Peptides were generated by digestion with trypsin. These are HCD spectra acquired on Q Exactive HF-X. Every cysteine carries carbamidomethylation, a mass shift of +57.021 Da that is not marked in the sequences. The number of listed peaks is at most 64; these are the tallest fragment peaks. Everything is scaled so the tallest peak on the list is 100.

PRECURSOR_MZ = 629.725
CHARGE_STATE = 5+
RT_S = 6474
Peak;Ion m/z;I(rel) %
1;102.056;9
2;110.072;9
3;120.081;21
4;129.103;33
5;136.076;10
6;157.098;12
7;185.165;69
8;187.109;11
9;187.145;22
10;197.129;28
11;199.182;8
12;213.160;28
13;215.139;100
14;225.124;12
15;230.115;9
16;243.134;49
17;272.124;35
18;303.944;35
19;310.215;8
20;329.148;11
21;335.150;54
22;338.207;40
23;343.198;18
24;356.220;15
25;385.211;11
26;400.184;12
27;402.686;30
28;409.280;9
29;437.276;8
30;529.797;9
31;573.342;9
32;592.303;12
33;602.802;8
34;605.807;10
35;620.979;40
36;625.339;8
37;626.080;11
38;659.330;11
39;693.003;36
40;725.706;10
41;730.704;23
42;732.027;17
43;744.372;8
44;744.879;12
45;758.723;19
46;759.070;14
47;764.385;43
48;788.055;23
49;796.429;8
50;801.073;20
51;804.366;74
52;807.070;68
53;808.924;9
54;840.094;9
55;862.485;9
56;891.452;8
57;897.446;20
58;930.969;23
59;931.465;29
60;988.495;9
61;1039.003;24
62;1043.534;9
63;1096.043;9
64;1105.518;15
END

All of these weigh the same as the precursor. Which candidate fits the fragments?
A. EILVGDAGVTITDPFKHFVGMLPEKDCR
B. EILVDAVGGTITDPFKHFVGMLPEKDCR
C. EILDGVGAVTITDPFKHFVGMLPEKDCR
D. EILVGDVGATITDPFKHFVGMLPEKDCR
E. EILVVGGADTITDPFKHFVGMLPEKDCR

Candidate D. Matched b and y ions: 17 for A, 16 for B, 16 for C, 19 for D and 16 for E.

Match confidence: very high, 99%
Annotation: 335.15 -> y2+ +CR, 804.37 -> y6+, 402.69 -> y6++, 1105.52 -> y9+ +GML, 602.80 -> y10++ +V, 930.97 -> y15++, 620.98 -> y15+++, 988.50 -> y16++ +D, 659.33 -> y16+++, 1039.00 -> y17++ +T, 693.00 -> y17+++, 730.70 -> y18+++ +I, 764.39 -> y19+++ +T, 788.06 -> y20+++ +A, 807.07 -> y21+++ +G, 840.09 -> y22+++ +V, 897.45 -> y24+++ +GD, 243.13 -> b2+ +EI, 356.22 -> b3+ +L, 225.12 -> b2-H2O+, 338.21 -> b3-H2O+, 437.28 -> b4-H2O+, 102.06 -> a1+, 215.14 -> a2+, 129.10 -> int. VG-CO, 157.10 -> int. VG, 185.17 -> int. LV-CO, 213.16 -> int. LV, 230.12 -> int. GAT, 272.12 -> int. VGD, 329.15 -> int. GDVG, 343.20 -> int. GATI, 385.21 -> int. LVGD, 110.07 -> immonium H, 120.08 -> immonium F, 931.47 -> y15++ isotope